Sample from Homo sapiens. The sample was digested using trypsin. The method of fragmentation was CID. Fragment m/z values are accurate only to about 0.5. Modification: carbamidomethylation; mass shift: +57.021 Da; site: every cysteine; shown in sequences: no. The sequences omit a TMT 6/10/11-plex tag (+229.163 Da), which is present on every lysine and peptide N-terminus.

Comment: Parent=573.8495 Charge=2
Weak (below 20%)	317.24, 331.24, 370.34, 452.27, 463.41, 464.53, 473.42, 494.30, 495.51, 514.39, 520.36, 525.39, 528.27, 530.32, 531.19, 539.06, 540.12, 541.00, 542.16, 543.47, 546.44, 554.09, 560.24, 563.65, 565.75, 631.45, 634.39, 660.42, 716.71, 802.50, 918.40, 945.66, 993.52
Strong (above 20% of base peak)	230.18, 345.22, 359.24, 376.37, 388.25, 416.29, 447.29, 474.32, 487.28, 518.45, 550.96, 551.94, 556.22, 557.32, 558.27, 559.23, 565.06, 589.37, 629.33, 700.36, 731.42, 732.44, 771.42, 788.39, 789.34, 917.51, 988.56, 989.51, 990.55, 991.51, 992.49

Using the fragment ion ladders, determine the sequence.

The uncharged mass of the precursor at m/z 573.8495 (2+) is 1145.684 Da.

Take water plus a proton (19.018) as the start and read the y series from the C-terminus:
y1 376.37: +357.35 = K(+229.16)
y2 447.29: +70.92 = A
y3 518.45: +71.16 = A
y4 589.37: +70.92 = A
y5 660.42: +71.05 = A
y6 788.39: +127.97 = Q
From the final y ion to the whole peptide (MH+): 358.30 = E with the terminal +229.16

b ions read from the N-terminal end; the starting point is a proton (1.007):
b1 359.24: +358.23 = E with the terminal +229.16
b2 487.28: +128.04 = Q
b3 558.27: +70.99 = A
b4 629.33: +71.06 = A
b5 700.36: +71.03 = A
b6 771.42: +71.06 = A
MH+ - H2O - last b ion: 357.26 = K(+229.16)

Matched to EQAAAAK, 1145.681 Da calc.

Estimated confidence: 0.99
Annotated peaks: 376.37 y1; 447.29 y2; 518.45 y3; 589.37 y4; 660.42 y5; 788.39 y6; 359.24 b1; 487.28 b2; 558.27 b3; 629.33 b4; 700.36 b5; 771.42 b6; 331.24 a1; 530.32 a3; 565.06 parent-H2O²⁺